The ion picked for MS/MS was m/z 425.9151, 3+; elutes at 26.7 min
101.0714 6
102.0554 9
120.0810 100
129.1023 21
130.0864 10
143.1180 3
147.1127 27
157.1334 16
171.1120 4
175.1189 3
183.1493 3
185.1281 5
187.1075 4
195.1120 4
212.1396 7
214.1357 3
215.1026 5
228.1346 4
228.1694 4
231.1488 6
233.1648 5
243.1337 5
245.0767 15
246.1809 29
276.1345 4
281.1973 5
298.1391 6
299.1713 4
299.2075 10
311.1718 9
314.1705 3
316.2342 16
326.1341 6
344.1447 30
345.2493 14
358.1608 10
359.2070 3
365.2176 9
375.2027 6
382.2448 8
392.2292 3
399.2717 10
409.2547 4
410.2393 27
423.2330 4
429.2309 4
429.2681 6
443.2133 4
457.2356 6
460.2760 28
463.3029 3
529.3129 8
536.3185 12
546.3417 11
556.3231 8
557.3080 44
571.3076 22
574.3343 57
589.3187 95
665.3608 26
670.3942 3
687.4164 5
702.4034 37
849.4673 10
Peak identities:
101.0714	imm. Q
102.0554	imm. E
120.0810	imm. F
129.1023	y1-H2O
130.0864	y1-NH3
143.1180	internal-AV-CO
147.1127	y1
171.1120	internal-AV
187.1075	internal-DV-CO
214.1357	b4 2+
215.1026	internal-DV
228.1346	internal-VQ
228.1694	y2-H2O
243.1337	internal-LE
245.0767	internal-ED
246.1809	y2
276.1345	internal-QF
281.1973	b3-H2O
299.1713	internal-AVQ
299.2075	b3
314.1705	internal-DVV
326.1341	internal-EDV-H2O
344.1447	internal-EDV
345.2493	y3
358.1608	internal-LED
375.2027	internal-VQF
409.2547	b4-H2O
410.2393	b4-NH3
443.2133	internal-EDVV
460.2760	y4
546.3417	a5
556.3231	b5-H2O
557.3080	b5-NH3
571.3076	y5-H2O
574.3343	b5
589.3187	y5
670.3942	b6-NH3
687.4164	b6
702.4034	y6
849.4673	y7
Sequences that fit: {"KAVQFLEDVVK": 0.99}
Modifications: none; Molecular formula: C59H98N14O17; Precursor error: +0.0 ppm; Explained intensity: 79%; Backbone bonds with an ion: 8 of 10; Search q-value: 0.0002; Source protein: Ribosomal protein L22, putative (ACA1_267880, L8H2L6); Position in protein: 45-55; Taxon: Acanthamoeba castellanii; Measured neutral mass: 1274.723 Da

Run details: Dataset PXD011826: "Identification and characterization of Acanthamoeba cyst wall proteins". The material is from Acanthamoeba castellanii str. Neff. Experimental condition: strain: Neff; material: purified mature cyst walls. The proteins were cleaved with trypsin.